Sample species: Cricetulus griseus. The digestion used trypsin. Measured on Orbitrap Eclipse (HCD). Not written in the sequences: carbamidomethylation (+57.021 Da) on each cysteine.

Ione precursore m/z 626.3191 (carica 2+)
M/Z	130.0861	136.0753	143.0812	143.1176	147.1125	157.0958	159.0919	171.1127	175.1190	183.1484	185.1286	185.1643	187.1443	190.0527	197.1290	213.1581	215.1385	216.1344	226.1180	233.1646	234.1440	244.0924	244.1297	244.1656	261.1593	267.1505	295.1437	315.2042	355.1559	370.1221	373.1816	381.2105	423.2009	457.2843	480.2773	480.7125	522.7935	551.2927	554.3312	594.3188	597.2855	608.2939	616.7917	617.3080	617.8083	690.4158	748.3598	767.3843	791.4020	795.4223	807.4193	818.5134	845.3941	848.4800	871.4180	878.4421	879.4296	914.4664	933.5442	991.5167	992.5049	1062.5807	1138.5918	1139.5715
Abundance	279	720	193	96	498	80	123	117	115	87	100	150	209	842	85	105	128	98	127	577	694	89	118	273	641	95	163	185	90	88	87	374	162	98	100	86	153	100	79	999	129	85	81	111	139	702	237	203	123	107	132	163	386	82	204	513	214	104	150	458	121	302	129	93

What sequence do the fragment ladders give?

A neutral mass of 1250.624 Da follows from the precursor at m/z 626.3191 with charge 2+.

The y series is read from the C-terminus and starts from water plus a proton (19.018):
y1 147.1125: +128.0947 = K
y2 234.1440: +87.0315 = S
y3 381.2105: +147.0665 = F
y4 480.2773: +99.0668 = V
y6 690.4158: +210.1385 = tentatively L/I + P, order unknown
y7 818.5134: +128.0976 = K
y8 933.5442: +115.0308 = D
y9 1062.5807: +129.0365 = E
Last y ion to MH+: 189.05 = M(+15.99) with the terminal +42.01

With a proton (1.007) as the starting point, the b ladder from the N-terminus reads:
b1 190.0527: +189.0454 = M(+15.99) with the terminal +42.01
b 871.4180: +681.3653 = a stretch of undetermined residues
Interval from the last b ion to the full peptide (MH+ less H2O): 362.20 = a stretch of undetermined residues

That gives (+42.01)-M(+15.99)EDK(210.1385 Da)VFSK; these steps do not settle the rest.

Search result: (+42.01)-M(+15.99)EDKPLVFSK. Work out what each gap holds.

210.1385: PL, 210.137 by calculation
Whole peptide: calculated 1250.622 Da, measured 1250.624.

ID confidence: 99%
Peaks accounted for: {"147.11": "y1", "234.14": "y2", "381.21": "y3", "480.28": "y4", "690.42": "y6", "818.51": "y7", "933.54": "y8", "1062.58": "y9", "190.05": "b1", "871.42": "b7", "130.09": "y1-NH3", "216.13": "y2-H2O", "522.79": "y9-H2O++", "370.12": "b3-CH4SO", "807.42": "b7-CH4SO", "594.32": "parent-CH4SO++", "617.31": "parent-H2O++", "617.81": "parent-NH3++"}